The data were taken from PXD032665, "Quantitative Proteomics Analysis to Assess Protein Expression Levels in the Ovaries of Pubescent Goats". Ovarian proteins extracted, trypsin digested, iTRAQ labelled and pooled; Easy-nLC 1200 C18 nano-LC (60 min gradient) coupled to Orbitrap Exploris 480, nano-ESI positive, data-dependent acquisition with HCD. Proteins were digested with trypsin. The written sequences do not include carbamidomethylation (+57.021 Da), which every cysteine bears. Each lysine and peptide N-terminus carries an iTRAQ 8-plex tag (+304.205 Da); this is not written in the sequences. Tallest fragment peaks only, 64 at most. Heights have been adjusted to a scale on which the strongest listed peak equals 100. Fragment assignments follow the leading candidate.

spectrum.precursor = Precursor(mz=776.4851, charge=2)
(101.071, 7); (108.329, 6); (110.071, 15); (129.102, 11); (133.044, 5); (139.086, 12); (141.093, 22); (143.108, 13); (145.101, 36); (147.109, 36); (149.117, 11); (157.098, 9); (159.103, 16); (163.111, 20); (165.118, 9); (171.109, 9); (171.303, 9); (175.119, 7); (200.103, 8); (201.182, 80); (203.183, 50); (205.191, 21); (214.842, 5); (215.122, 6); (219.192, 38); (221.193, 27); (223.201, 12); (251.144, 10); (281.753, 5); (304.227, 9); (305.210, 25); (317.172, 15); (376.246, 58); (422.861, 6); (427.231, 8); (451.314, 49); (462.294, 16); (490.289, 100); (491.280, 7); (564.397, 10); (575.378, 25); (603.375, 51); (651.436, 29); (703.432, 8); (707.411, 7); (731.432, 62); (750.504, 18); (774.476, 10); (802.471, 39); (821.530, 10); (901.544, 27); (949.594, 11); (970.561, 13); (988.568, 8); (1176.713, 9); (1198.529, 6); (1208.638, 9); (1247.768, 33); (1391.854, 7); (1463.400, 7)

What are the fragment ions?
  451.314 y1
  564.397 y2
  651.436 y3
  750.504 y4
  821.530 y5
  949.594 y6
  1176.713 y8
  376.246 b1
  490.289 b2
  603.375 b3
  731.432 b4
  802.471 b5
  901.544 b6
  988.568 b7
  970.561 b7-H2O
  462.294 a2
  575.378 a3
  703.432 a4
  774.476 a5
  200.103 internal QA
  427.231 internal NIQA
  101.071 Q immonium
  305.210 intact tag

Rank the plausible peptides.
ANIQAVSLK, probability 99%

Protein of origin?
Charged multivesicular body protein 2A (CHMP2A, A0A8C2PFN1), residues 81 to 89.

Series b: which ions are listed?
b1, b2, b3, b4, b5, b6 and b7.

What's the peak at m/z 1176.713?
The ion at m/z 1176.713 is y8, corresponding to the last 8 residues (NIQAVSLK), charge 1+.